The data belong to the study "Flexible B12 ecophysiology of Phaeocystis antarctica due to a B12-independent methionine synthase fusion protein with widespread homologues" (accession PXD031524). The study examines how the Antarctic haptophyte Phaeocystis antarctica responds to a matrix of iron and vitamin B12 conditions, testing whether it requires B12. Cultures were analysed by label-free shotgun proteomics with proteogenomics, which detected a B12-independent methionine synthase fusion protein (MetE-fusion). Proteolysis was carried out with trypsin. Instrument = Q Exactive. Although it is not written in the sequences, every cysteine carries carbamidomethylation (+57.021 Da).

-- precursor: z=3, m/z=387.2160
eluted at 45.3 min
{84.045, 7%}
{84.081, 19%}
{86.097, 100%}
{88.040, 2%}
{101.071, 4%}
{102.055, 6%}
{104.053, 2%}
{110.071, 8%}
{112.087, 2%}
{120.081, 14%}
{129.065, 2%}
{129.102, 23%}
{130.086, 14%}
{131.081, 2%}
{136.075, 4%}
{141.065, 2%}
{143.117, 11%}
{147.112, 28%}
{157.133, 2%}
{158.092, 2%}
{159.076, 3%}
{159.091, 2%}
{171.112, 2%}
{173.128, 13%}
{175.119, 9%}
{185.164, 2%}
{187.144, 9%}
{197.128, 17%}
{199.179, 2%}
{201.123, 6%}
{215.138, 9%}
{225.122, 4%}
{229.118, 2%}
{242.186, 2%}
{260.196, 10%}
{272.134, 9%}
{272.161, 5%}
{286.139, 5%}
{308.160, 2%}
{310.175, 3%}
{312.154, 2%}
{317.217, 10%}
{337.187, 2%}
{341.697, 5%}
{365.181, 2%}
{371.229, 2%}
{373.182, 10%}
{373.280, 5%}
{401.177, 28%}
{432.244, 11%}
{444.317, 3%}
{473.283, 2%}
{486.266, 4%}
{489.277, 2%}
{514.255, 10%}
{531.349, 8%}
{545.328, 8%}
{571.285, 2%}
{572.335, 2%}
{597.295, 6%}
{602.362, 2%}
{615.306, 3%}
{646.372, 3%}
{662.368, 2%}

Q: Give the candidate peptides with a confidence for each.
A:
- RDELTLDGIK [secure, 99%]

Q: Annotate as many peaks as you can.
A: 147.112 -> y1; 260.196 -> y2; 317.217 -> y3; 432.244 -> y4; 545.328 -> y5; 646.372 -> y6; 272.134 -> b2; 401.177 -> b3; 514.255 -> b4; 615.306 -> b5; 308.160 -> b5++; 129.102 -> y1-H2O; 130.086 -> y1-NH3; 242.186 -> y2-H2O; 371.229 -> y7-H2O++; 597.295 -> b5-H2O; 373.182 -> a3; 486.266 -> a4; 143.117 -> internal-GI-CO; 171.112 -> internal-GI; 187.144 -> internal-LT-CO; 197.128 -> internal-LT-H2O; 201.123 -> internal-LD-CO; 215.138 -> internal-LT; 229.118 -> internal-LD; 286.139 -> internal-LDG; 84.045 -> Imm-E-H2O; 84.081 -> Imm-K-NH3; 86.097 -> Imm-L/I; 88.040 -> Imm-D; 102.055 -> Imm-E; 112.087 -> Imm-R-NH3

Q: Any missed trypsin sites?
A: Missed cleavage count: 1; located after R1.

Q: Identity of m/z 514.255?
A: The ion observed at m/z 514.255 is b4. It represents the first 4 residues (RDEL), charge 1+.

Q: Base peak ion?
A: What appears at m/z 86.097 is Imm-L/I, namely the immonium ion of leucine or isoleucine.

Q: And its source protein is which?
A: RNA helicase (PANT1444_LOCUS18692, A0A6T7TRS1), residues 227 to 236; the same sequence is also encoded elsewhere (other genes: 1).